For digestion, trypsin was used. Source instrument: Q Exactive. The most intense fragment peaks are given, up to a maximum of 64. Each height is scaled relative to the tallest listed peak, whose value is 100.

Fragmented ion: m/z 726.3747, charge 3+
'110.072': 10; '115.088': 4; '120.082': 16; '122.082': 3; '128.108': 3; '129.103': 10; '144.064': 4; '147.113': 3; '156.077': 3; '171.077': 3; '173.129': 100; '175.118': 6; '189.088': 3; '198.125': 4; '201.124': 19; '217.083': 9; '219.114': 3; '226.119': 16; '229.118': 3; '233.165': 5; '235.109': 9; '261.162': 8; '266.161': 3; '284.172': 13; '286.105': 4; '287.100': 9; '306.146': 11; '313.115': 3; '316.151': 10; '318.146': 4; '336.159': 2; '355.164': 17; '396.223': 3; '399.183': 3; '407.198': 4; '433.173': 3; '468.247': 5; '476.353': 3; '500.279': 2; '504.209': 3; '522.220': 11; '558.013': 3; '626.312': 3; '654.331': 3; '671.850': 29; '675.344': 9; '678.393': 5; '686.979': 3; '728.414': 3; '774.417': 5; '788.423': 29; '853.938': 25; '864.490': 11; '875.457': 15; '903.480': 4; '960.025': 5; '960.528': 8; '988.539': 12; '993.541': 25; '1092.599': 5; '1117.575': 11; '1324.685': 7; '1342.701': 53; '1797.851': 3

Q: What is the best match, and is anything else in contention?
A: {"SIDTSFALPQELTVDYIHK": 0.99}

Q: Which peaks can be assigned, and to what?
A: 173.13 -> a2 | 1342.70 -> y11 | 671.85 -> y11^2+ | 201.12 -> b2 | 355.16 -> int(PQE) | 226.12 -> int(PQ) | 120.08 -> immonium F | 875.46 -> y7 | 284.17 -> y2 | 988.54 -> y8 | 1117.58 -> y9 | 306.15 -> int(SFA) | 129.10 -> y1-18 | 316.15 -> b3 | 110.07 -> immonium H | 217.08 -> int(DT) | 675.34 -> y5 | 235.11 -> int(SF) | 1324.69 -> y11-18 | 774.42 -> y6 | 468.25 -> int(LPQE) | 198.13 -> int(PQ-28) | 171.08 -> int(TS-18) | 189.09 -> int(TS) | 147.11 -> y1 | 266.16 -> y2-18 | 399.18 -> b4-18 | 229.12 -> int(ID) | 219.11 -> int(FA)
Looks chimeric with: GNDAVESVYNLLR, charge 2, m/z 725.37; its peaks: 175.12 -> y1 | 287.10 -> b3 | 678.39 -> y5 | 864.49 -> y7 | 993.54 -> y8 | 1092.60 -> y9